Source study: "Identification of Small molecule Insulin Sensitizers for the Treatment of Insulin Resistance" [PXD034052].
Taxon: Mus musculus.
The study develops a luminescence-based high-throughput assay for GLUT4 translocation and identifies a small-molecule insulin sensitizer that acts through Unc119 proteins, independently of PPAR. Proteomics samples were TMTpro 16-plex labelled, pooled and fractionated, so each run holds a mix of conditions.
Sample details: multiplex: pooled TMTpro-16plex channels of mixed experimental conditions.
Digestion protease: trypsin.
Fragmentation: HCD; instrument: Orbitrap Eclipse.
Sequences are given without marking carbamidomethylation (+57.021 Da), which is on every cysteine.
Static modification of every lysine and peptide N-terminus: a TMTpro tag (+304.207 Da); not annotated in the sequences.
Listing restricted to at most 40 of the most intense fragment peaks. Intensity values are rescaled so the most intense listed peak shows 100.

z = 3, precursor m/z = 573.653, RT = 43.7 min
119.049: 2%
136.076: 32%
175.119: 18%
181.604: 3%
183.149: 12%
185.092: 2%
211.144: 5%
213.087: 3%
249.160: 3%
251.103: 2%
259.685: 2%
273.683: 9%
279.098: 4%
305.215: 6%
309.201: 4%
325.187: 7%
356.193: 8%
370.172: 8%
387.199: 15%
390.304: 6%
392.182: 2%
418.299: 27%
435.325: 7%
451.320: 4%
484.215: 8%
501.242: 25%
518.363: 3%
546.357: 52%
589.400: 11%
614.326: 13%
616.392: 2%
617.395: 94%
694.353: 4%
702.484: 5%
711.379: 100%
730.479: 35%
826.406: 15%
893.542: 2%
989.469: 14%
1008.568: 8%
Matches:
#1 LQALYDPINPDR - 50%
#2 IQALYDPINPDR - 50%
Neutral mass: 1717.937 Da
Ions assigned (best match):
- 136.076: Y immonium
- 175.119: y1
- 183.149: int(PI-CO)
- 185.092: int(DP-CO)
- 211.144: int(PI)
- 213.087: int(DP)
- 251.103: int(YD-CO)
- 279.098: int(YD)
- 305.215: whole tag
- 325.187: int(PIN)
- 356.193: y6++
- 370.172: y3-NH3
- 387.199: y3
- 390.304: a1
- 392.182: int(LYD)
- 418.299: b1
- 484.215: y4-NH3
- 501.242: y4
- 518.363: a2
- 546.357: b2
- 589.400: a3
- 614.326: y5
- 617.395: b3
- 694.353: y6-NH3
- 702.484: a4
- 711.379: y6
- 730.479: b4
- 826.406: y7
- 893.542: b5
- 989.469: y8
- 1008.568: b6